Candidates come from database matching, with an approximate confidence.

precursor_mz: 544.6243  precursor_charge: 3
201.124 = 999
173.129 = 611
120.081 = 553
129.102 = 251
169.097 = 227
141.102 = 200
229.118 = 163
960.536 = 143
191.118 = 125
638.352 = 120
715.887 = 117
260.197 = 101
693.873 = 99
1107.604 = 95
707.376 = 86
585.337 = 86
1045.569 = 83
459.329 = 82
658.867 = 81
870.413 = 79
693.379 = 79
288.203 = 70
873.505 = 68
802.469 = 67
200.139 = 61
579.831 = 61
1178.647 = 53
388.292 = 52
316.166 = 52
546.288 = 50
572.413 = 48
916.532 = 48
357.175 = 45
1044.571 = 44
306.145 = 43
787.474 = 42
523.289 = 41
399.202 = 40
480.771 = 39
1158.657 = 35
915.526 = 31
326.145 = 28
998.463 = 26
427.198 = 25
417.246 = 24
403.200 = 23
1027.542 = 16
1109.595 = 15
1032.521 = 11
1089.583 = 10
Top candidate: DIQPAFSADDIAKIK - 99%
PTMs: none
Formula: C73H118N18O24
Share of listed intensity explained: 66%
Cleavages seen: 11 of 14
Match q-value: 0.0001
Taxon: Mus musculus
Measured neutral mass: 1630.851 Da
Order taken from the database: D1-I2, I14-K15
Fragment annotation: {"120.08": "imm(F)", "129.10": "y1-H2O", "141.10": "int(PA-CO)", "169.10": "int(PA)", "200.14": "int(AK)", "201.12": "a2", "229.12": "b2", "260.20": "y2", "306.15": "int(AFS)", "316.17": "int(PAF)", "357.18": "b3", "388.29": "y3", "403.20": "int(PAFS)", "459.33": "y4", "480.77": "y9++", "572.41": "y5", "638.35": "y12++", "693.38": "y13-H2O++", "693.87": "y13-NH3++", "802.47": "y7", "873.51": "y8", "960.54": "y9", "1107.60": "y10", "1178.65": "y11"}

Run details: Material from Mus musculus was analysed. Experimental condition: material: nuclear extract; extract: GFP-trap immunoprecipitate. Protein cleavage by trypsin. Spectra from Q Exactive HF-X, fragmentation method HCD.